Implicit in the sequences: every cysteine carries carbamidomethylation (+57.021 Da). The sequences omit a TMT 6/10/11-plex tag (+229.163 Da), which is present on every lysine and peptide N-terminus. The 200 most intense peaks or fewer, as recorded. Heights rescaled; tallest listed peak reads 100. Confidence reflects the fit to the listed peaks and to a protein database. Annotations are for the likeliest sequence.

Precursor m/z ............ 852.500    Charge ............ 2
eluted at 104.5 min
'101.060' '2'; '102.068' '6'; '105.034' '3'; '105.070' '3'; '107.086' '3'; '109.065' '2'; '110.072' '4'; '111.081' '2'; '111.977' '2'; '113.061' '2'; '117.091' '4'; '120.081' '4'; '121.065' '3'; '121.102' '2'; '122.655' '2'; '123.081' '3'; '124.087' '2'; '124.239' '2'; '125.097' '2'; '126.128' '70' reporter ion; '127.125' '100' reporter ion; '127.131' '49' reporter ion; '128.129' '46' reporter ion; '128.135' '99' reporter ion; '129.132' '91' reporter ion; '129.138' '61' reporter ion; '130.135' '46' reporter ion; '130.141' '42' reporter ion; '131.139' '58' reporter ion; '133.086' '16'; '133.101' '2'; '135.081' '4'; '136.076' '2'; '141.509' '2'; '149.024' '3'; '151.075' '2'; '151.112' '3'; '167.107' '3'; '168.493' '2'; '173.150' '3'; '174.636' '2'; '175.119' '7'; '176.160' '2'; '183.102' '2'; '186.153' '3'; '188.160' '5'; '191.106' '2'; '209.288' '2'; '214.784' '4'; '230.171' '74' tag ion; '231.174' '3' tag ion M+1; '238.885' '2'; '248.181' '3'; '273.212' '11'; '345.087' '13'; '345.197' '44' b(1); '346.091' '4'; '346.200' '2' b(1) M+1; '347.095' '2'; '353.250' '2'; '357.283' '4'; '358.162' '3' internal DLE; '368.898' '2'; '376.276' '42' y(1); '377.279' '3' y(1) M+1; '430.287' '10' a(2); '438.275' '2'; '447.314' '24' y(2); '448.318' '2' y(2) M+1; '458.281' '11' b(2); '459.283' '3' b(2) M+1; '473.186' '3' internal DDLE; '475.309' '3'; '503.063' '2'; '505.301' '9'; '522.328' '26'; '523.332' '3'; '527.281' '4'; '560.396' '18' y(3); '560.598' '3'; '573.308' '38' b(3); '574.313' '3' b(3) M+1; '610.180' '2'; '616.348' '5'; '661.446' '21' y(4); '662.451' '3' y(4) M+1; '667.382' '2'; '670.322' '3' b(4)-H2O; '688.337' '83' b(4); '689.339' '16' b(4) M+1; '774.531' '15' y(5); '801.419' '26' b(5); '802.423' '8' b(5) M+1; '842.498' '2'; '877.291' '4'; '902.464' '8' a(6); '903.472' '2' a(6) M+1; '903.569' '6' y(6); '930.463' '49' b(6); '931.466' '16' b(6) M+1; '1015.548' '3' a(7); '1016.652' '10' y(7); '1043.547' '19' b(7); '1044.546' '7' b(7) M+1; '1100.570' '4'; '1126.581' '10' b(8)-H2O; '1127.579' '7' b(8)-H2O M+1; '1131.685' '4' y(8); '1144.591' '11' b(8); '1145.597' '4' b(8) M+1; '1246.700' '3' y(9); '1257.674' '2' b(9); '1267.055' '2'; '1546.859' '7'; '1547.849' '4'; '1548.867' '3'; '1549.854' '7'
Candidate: DIDDLELTLAK
P(correct): 0.99
Modified residues: only the fixed ones
Elemental formula: C70[13C]8H132N14[15N]2O25
Calculated mass: 1702.9759 Da
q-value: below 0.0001
Measured neutral mass: 1702.985 Da
Residues whose order the peaks leave open: none

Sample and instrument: This sample is of Mus musculus origin. The sample: material: skeletal muscle. Proteins were proteolysed with trypsin. For these measurements the instrument was Q Exactive HF.